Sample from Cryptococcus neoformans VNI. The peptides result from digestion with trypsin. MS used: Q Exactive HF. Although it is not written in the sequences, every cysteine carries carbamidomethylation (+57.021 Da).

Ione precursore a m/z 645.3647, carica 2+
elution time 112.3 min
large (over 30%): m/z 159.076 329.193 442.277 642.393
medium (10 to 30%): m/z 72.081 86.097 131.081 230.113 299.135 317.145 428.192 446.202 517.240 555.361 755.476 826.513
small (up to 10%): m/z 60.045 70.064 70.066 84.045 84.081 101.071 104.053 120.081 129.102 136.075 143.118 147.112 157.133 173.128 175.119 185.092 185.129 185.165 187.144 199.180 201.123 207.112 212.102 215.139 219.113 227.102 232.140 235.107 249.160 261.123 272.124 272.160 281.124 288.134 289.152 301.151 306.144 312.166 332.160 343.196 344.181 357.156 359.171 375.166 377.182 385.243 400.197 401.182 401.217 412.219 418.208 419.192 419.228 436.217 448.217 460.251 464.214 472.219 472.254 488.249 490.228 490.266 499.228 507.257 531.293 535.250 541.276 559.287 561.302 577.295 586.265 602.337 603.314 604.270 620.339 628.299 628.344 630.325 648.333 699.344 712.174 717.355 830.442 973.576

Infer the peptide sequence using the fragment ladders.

The precursor at m/z 645.3647, charge 2+, has a neutral mass of 1288.715 Da.

y series, read from the C-terminus, starting from water plus a proton (19.018):
y1 175.119: +156.101 = R
y2 232.140: +57.021 = G
y3 329.193: +97.053 = P
y4 442.277: +113.084 = L/I
y5 555.361: +113.084 = L/I
y6 642.393: +87.032 = S
y7 755.476: +113.083 = L/I
y8 826.513: +71.037 = A
y9 973.576: +147.063 = F
The last y ion falls 316.15 short of MH+, which corresponds to a gap consistent with C(+57.02) + R

b ions, from the N-terminus, starting at a proton (1.007):
b2 159.076: +158.069 = a gap consistent with A + S, or G + T
b3 230.113: +71.037 = A
b4 317.145: +87.032 = S
b5 464.214: +147.069 = F
b6 535.250: +71.036 = A
b7 648.333: +113.083 = L/I

That gives [gap 158.069]ASFALSLLPGR; these steps do not settle the rest. Leu and Ile weigh the same, so both are written L.

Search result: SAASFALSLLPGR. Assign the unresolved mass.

Gap 158.069 -> SA (158.069)
The peptide's calculated mass is 1288.714 Da.

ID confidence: very strong
Ions assigned: 60.045 a1, 70.066 imm. P, 86.097 imm. L/I, 120.081 imm. F, 131.081 a2, 157.133 int(AL-CO), 159.076 b2, 175.119 y1, 185.129 int(AL), 207.112 int(SF-CO), 212.102 b3-H2O, 219.113 int(FA), 230.113 b3, 232.140 y2, 235.107 int(SF), 288.134 int(ASF-H2O), 289.152 a4, 299.135 b4-H2O, 306.144 int(ASF), 312.166 y3-NH3, 317.145 b4, 329.193 y3, 377.182 int(AASF), 419.228 int(SFAL), 436.217 a5, 442.277 y4, 446.202 b5-H2O, 464.214 b5, 507.257 a6, 517.240 b6-H2O, 535.250 b6, 555.361 y5, 620.339 a7, 630.325 b7-H2O, 642.393 y6, 648.333 b7, 717.355 b8-H2O, 755.476 y7, 826.513 y8, 830.442 b9-H2O, 973.576 y9
Apparently also in the isolation window: TVAIIDGSGVLYDPAGLDR [z=3] - 201.123 b2, 272.160 b3, 385.243 b4, 460.251 y4, 628.344 y6